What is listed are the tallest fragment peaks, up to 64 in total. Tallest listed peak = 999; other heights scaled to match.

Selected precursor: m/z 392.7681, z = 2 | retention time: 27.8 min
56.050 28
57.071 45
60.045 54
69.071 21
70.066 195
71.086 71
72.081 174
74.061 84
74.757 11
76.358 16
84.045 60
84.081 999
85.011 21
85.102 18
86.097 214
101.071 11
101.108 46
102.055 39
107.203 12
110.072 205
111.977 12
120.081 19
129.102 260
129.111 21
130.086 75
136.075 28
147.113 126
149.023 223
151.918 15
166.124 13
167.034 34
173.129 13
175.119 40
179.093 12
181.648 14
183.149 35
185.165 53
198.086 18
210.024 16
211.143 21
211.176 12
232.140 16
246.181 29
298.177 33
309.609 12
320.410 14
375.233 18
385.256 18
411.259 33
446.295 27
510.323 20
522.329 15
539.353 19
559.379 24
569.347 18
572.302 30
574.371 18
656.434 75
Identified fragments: y1 = 147.113 | y2 = 246.181 | y4 = 446.295 | y5 = 559.379 | y6 = 656.434 | b5 = 539.353 | y1-H2O = 129.102 | y1-NH3 = 130.086 | b5-NH3 = 522.329 | a1 = 101.108 | int. PIS = 298.177 | int. PISI = 411.259 | int. PISIV = 510.323 | immonium S = 60.045 | immonium P = 70.066 | immonium V = 72.081 | immonium K-NH3 = 84.081 | immonium L/I = 86.097
Possible peptides: {"KPISIVK": 0.95}
Mass error: -0.2 ppm; Backbone bonds with an ion: 5 of 6

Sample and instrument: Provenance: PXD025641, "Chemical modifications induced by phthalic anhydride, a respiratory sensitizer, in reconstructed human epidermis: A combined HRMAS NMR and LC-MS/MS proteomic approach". Species sampled: Homo sapiens. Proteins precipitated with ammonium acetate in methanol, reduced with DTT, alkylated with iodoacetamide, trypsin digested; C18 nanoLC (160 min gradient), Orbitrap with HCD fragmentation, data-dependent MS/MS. Sample conditions: material: reconstructed human epidermis; treatment: phthalic anhydride (13C). Protein cleavage by trypsin. The instrument used was Q Exactive HF.